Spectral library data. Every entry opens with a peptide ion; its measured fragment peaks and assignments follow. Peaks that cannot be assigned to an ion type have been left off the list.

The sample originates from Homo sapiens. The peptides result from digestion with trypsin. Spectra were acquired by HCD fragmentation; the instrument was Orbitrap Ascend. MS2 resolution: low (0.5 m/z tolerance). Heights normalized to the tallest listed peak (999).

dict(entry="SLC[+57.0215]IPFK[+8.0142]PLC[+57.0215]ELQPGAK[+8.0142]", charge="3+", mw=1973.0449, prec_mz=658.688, masses=[155.03, 173.11, 183.10, 201.08, 226.22, 283.10, 361.18, 380.25, 491.24, 501.04, 508.35, 560.93, 628.76, 750.95, 807.47, 866.22, 887.51, 1120.66, 1121.62, 1500.83], heights=[138, 426, 78, 119, 118, 82, 364, 407, 74, 77, 79, 114, 282, 999, 145, 118, 155, 948, 298, 70], assignment=["y1", "a2", "b2-18", "b2", "y2", "y3", "b3", "y4", "y5-17", "y13^3", "y5", "y10^2", "y11^2", "y13^2", "y14^2", "b15-18^2", "y15^2", "y10", "y10 isotope", "y13"])
Confidence: 99%

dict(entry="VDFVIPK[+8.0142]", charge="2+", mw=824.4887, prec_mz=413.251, masses=[120.10, 137.13, 155.14, 187.09, 215.10, 234.13, 252.19, 362.15, 365.18, 464.28, 611.51, 726.43], heights=[401, 231, 228, 200, 131, 203, 999, 451, 211, 53, 135, 213], assignment=["F immonium", "y1-18", "y1", "a2", "b2", "y2-18", "y2", "b3", "y3", "y4", "y5", "y6"])
Confidence: 99%

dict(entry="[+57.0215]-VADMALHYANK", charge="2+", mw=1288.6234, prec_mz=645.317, masses=[129.11, 147.14, 157.12, 200.10, 228.09, 244.13, 343.13, 474.30, 495.31, 545.30, 632.41, 633.39, 636.46, 745.43, 816.46, 947.59, 1062.54, 1133.57], heights=[999, 99, 100, 503, 259, 167, 308, 139, 176, 154, 290, 85, 99, 122, 225, 347, 509, 384], assignment=["a1", "y1", "b1", "a2", "b2", "y2-17", "b3", "b4 or y8^2", "y4", "b5", "y5", "y5 isotope", "parent-18^2", "y6", "y7", "y8", "y9", "y10"])
Confidence: 85%